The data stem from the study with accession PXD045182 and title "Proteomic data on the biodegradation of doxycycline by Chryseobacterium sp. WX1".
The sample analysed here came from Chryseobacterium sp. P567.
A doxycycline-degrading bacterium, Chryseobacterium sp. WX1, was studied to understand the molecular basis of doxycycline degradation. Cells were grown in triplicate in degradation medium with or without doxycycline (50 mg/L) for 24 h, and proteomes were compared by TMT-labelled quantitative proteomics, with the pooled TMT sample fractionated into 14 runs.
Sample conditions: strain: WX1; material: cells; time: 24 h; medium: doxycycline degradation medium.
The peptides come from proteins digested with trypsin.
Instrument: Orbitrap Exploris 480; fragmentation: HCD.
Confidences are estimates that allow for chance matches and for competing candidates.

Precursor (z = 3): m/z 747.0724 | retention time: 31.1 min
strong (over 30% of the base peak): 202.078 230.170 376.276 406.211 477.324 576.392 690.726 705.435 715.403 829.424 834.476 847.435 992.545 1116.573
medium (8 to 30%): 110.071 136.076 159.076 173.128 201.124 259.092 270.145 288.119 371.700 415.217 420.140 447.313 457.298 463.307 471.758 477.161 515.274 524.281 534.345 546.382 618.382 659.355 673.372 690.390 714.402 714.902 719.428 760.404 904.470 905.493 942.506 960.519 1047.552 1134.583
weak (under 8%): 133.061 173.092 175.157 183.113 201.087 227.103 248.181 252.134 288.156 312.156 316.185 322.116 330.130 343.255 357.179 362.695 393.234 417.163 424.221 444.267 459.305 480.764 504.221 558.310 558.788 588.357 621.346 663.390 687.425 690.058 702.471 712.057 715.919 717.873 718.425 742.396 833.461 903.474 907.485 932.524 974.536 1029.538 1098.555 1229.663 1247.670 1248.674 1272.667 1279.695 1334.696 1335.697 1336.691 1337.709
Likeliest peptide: [+229.1629]-VDNTTSISSISAEEVTK[+229.1629]
Confidence: 99%
Close rivals: none found
Mods: a TMT 6/10/11-plex tag on the N-terminus and a TMT 6/10/11-plex tag on K17
Molecular formula: C89[13C]8H165N21[15N]2O36
Cleavages seen: 15 of 16
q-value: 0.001
Stretches of unproven order: V1-D2
Assigned peaks: internal SA 159.076; internal AE-CO 173.092; internal SI-CO 173.128; internal SI-H2O 183.113; internal AE 201.087; internal SI 201.124; intact tag 230.170; internal EE 259.092; internal SIS-H2O 270.145; internal SAE 288.119; internal SIS 288.156; internal AEE 330.130; y1 376.276; internal SAEE 417.163; b2 444.267; y2 477.324; b3 558.310; y3 576.392; b4 659.355; y4-H2O 687.425; y4 705.435; b5-H2O 742.396; b5 760.404; b6-H2O 829.424; y5 834.476; b6 847.435; a7 932.524; b7-H2O 942.506; b7 960.519; y7-H2O 974.536; y7 992.545; b8-H2O 1029.538; b8 1047.552; b9-H2O 1116.573; b9 1134.583; b10-H2O 1229.663; b10 1247.670; b10 M+1 1248.674; y10 1279.695; b11 1334.696; b11 M+1 1335.697; b11 M+2 1336.691